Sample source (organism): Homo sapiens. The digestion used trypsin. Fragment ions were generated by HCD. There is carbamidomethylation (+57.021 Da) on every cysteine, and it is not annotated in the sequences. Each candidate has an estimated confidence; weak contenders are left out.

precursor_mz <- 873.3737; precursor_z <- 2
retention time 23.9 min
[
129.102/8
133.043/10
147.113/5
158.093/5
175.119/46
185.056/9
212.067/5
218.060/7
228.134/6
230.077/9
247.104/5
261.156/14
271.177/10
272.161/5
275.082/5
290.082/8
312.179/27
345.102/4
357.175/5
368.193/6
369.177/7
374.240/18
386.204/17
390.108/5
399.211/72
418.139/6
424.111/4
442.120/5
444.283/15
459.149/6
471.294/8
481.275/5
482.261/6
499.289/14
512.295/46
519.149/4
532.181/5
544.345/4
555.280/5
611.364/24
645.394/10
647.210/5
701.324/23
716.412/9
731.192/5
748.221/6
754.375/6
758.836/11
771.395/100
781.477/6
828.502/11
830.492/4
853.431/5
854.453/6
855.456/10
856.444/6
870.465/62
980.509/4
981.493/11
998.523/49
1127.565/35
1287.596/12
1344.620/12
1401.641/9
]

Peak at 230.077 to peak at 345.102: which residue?
Subtraction gives 115.025, which matches the residue mass of asparagine (N) with deamidation (115.027).

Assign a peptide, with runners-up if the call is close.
{"DNN(+0.98)GGCEQVCVLSHR": 0.99}

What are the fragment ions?
  175.119 y1
  312.179 y2
  399.211 y3
  512.295 y4
  611.364 y5
  771.395 y6
  870.465 y7
  998.523 y8
  1127.565 y9
  1287.596 y10
  1344.620 y11
  1401.641 y12
  701.324 y12^2
  758.836 y13^2
  230.077 b2
  345.102 b3
  459.149 b5
  748.221 b7
  158.093 y1-NH3
  754.375 y6-NH3
  853.431 y7-NH3
  980.509 y8-H2O
  981.493 y8-NH3
  555.280 y9-H2O^2
  212.067 b2-H2O
  442.120 b5-NH3
  731.192 b7-NH3
  218.060 GC internal
  228.134 QV internal
  275.082 GGC internal
  290.082 CE internal
  357.175 EQV internal
  390.108 N(+0.98)GGC internal
  418.139 CEQ internal
  133.043 immonium C(cam)

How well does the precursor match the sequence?
The calculated m/z is 873.3701, so the error is +4.1 ppm.

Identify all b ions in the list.
b2, b3, b5 and b7.